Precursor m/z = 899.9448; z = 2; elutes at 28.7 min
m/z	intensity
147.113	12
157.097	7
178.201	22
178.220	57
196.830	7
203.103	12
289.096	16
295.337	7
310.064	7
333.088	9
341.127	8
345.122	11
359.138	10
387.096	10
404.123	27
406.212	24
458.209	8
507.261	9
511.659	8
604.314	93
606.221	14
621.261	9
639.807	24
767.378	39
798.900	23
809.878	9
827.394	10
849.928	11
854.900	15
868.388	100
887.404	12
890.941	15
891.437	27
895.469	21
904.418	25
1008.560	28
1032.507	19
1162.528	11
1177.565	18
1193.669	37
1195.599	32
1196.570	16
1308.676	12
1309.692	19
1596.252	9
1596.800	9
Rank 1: TTC[+57.0215]QDGKLKYPTC[+57.0215]VK
ID confidence: confident, 99%
Other candidates: -
PTMs: carbamidomethylation on C3 and carbamidomethylation on C13 | Chemical formula: C76H127N21O25S2 | Calculated mass: 1797.8753 Da | Intensity explained: 60% | Bond coverage: 10 of 14 | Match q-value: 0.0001
Labelled peaks:
- y1, 147.113
- y3, 406.212
- y4, 507.261
- y5, 604.314
- y6, 767.378
- y7, 895.469
- y8, 1008.560
- y10, 1193.669
- y11, 1308.676
- y13, 1596.800
- y13++, 798.900
- b2, 203.103
- b5, 606.221
- b8, 904.418
- b9, 1032.507
- b10, 1195.599
- b3-H2O, 345.122
- b8-NH3, 887.404
- b10-H2O, 1177.565
- precursor-H2O++, 890.941
- precursor-NH3++, 891.437
- internal C[+57.0215]Q, 289.096
- internal PTC[+57.0215]-H2O, 341.127
- internal PTC[+57.0215], 359.138
- internal C[+57.0215]QD, 404.123
- internal PTC[+57.0215]V, 458.209

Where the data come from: This sample is of Macaca mulatta origin. Aged female rhesus monkeys received a cortical injury to the hand area of primary motor cortex and were given intravenous vehicle (PBS) or mesenchymal stromal cell-derived extracellular vesicles; brain tissue, CSF and plasma proteomes were profiled over time. These runs are depleted plasma collected 14 days after injury, before the second infusion, from six monkeys. The sample: material: depleted plasma; health: cortical injury of primary motor cortex; time: 14 days after injury (before second infusion). Proteolysis was carried out with trypsin. Precursors were fragmented using HCD; instrument: Orbitrap Fusion Lumos.